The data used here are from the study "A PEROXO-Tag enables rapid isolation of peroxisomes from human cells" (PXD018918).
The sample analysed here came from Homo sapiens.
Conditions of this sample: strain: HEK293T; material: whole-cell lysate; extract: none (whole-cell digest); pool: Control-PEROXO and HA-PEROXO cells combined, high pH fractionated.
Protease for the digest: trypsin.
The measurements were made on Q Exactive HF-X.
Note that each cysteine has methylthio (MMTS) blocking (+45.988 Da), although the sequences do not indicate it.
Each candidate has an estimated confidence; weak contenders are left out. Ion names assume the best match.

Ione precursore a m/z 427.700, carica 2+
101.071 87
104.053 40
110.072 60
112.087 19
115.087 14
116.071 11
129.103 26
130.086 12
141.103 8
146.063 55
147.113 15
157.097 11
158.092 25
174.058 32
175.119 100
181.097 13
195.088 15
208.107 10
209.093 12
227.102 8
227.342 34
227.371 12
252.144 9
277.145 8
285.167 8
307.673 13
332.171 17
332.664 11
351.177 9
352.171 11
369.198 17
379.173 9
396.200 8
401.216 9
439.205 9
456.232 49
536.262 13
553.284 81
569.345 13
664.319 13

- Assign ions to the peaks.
  m/z 175.119: y1
m/z 369.198: y3
m/z 456.232: y4
m/z 553.284: y5
m/z 277.145: y5++
m/z 174.058: b1
m/z 158.092: y1-NH3
m/z 352.171: y3-NH3
m/z 439.205: y4-NH3
m/z 536.262: y5-NH3
m/z 664.319: y6-NH3
m/z 332.171: y6-H2O++
m/z 332.664: y6-NH3++
m/z 146.063: a1
m/z 195.088: GH internal
m/z 379.173: PSGH internal
m/z 101.071: Q immonium
m/z 104.053: M immonium
m/z 110.072: H immonium
m/z 112.087: R-NH3 immonium

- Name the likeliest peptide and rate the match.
  [Acetyl]-MQPSGHR
Estimated confidence: near certain, 99%

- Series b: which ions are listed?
  b1.